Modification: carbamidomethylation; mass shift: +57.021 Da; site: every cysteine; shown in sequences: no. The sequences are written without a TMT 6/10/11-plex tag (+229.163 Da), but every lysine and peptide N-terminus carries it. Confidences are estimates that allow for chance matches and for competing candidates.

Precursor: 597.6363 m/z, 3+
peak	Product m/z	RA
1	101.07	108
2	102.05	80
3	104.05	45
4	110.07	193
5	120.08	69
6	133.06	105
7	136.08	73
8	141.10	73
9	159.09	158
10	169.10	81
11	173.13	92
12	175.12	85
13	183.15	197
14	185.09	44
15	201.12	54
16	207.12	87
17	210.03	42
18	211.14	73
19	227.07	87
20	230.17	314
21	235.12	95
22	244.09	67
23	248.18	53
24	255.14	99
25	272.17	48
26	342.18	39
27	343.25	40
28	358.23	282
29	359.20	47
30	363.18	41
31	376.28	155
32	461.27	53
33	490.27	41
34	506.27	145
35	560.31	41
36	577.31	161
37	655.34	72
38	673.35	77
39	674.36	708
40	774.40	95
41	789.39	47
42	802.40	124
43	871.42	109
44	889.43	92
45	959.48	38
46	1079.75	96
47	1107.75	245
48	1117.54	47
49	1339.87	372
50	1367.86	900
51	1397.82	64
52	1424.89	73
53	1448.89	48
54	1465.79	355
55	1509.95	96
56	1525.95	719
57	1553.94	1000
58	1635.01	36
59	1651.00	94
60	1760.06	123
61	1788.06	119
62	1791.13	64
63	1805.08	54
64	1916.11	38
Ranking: {"QMPSESLDPAFSPR": 0.99}
Elemental formula: C75[13C]4H124N19[15N]O25S; Theoretical neutral mass: 1789.8872 Da; Precursor mass error: -0.1 ppm; Matched intensity: 31%; Backbone bonds with an ion: 11 of 13; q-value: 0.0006; From protein: BRISC complex subunit Abraxas 2 (ABRAXAS2, Q15018); Protein positions: 269-282; Species: Homo sapiens; Order not shown by the fragments: M2-S4
Fragment matches: {"Q immonium": 101.07, "E immonium": 102.05, "M immonium": 104.05, "F immonium": 120.08, "y1": 175.12, "whole tag": 230.17, "y2-NH3": 255.14, "y2": 272.17, "y3-NH3": 342.18, "b1": 358.23, "y3": 359.20, "a2": 461.27, "y4": 506.27, "y5": 577.31, "b4-H2O": 655.34, "b4": 673.35, "y6": 674.36, "a5": 774.40, "y7": 789.39, "b5": 802.40, "b6-H2O": 871.42, "b6": 889.43, "b8": 1117.54}

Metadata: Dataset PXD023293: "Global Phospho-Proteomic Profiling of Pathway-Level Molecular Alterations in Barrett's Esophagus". Taxon: Homo sapiens. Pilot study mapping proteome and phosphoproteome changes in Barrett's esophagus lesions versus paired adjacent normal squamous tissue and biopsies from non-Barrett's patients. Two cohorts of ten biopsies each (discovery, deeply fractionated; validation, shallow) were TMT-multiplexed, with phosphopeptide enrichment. Sample conditions: material: esophageal biopsy; multiplexed: Barrett's esophagus, paired adjacent normal and non-Barrett's control biopsies. Proteins were proteolysed with trypsin. Acquisition instrument: Q Exactive HF-X. Peaks come from MaxQuant's processed lists, in which most multiply charged fragments are given as 1+.